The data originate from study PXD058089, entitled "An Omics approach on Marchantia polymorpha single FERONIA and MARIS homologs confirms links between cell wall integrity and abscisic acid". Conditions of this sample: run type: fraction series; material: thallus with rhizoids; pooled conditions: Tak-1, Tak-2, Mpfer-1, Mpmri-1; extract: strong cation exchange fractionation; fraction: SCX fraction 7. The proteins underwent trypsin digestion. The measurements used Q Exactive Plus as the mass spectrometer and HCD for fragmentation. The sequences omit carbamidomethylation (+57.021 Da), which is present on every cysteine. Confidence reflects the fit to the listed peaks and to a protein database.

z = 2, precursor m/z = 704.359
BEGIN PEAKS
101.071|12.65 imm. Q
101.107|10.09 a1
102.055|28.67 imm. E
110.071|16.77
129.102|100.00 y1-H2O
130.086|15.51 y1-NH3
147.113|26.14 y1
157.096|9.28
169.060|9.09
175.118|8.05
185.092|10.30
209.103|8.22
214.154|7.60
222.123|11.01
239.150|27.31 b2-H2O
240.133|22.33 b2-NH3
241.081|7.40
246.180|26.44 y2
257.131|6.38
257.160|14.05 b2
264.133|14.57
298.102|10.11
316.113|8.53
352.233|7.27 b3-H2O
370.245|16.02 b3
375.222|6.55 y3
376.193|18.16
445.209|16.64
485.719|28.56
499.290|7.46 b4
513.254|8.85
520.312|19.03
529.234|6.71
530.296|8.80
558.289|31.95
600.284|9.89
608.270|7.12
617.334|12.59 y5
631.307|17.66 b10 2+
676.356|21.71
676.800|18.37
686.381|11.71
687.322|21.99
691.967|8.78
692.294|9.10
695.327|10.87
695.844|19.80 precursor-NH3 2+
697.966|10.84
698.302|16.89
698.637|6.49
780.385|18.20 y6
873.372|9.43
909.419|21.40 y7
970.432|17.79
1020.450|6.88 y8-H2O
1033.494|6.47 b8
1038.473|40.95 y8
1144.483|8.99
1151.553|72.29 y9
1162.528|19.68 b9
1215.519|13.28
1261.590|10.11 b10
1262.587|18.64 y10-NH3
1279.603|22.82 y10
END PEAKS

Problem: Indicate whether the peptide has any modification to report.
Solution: Yes, as follows: deamidation on Q5.

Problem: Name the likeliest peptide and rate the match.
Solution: KQIEQ[Deamidated]YNQEVK
ID confidence: strong, 95%

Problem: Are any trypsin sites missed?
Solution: The missed-cleavage count is 1, with no cut after K1.

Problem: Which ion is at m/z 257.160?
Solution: The ion b2 accounts for m/z 257.160: the first 2 residues (KQ), charge 1+.

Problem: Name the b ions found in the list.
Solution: b2, b3, b4, b8, b9 and b10.